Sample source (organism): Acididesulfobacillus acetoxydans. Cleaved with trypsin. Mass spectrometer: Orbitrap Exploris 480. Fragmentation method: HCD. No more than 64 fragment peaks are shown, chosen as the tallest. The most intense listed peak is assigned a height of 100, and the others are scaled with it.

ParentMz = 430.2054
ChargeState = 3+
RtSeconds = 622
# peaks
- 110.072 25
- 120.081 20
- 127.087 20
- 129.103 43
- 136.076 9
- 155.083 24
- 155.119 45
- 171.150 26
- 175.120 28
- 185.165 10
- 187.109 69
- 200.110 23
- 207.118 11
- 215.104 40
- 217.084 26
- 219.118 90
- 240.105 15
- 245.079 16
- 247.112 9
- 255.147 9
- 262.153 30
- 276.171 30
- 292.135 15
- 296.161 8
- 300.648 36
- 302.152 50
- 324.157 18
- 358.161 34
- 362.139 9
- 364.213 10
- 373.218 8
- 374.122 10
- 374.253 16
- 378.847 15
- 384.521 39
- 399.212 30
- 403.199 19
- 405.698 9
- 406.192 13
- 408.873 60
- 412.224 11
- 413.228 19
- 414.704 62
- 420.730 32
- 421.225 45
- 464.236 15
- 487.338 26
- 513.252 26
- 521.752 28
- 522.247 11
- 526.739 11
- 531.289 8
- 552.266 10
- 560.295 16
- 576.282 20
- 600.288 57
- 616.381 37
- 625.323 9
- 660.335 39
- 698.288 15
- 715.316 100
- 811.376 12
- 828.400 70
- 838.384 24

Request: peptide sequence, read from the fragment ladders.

The precursor at m/z 430.2054 with charge 3+ has a neutral mass of 1287.594 Da.

With water plus a proton (19.018) as the starting point, the y ladder from the C-terminus reads:
y1 175.120: +156.102 = R
y2 262.153: +87.033 = S
y3 399.212: +137.059 = H
y4 513.252: +114.040 = N
y5 600.288: +87.036 = S
y6 715.316: +115.028 = D
y7 828.400: +113.084 = L/I
From the last y ion to the whole peptide (MH+): 460.20 = a gap, left open

b series read N-terminus first; origin at a proton (1.007):
b2 247.112: +246.105 = a gap that could be M(+15.99) + V
b3 362.139: +115.027 = D

b 362.139 plus y 828.400 differs from the neutral mass plus two protons by 99.07 = V

Partial sequence: [246.105 Da]DVLDSNHSR. I and L are not distinguished.

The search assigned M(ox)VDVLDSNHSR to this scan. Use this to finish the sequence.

Gap 246.105 -> M(ox)V (246.104)
Its calculated mass is 1287.588 Da, and the precursor gives 1287.594.

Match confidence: 99%
Peak assignments:
* 175.12 = y1
* 262.15 = y2
* 399.21 = y3
* 200.11 = y3 2+
* 513.25 = y4
* 600.29 = y5
* 300.65 = y5 2+
* 715.32 = y6
* 358.16 = y6 2+
* 828.40 = y7
* 414.70 = y7 2+
* 464.24 = y8 2+
* 521.75 = y9 2+
* 247.11 = b2
* 362.14 = b3
* 292.14 = y5-NH3 2+
* 698.29 = y6-NH3
* 811.38 = y7-NH3
* 405.70 = y7-H2O 2+
* 406.19 = y7-NH3 2+
* 625.32 = b6-CH4SO
* 219.12 = a2
* 408.87 = precursor-CH4SO 3+
* 187.11 = internal VD-CO
* 215.10 = internal VD
* 110.07 = imm(H)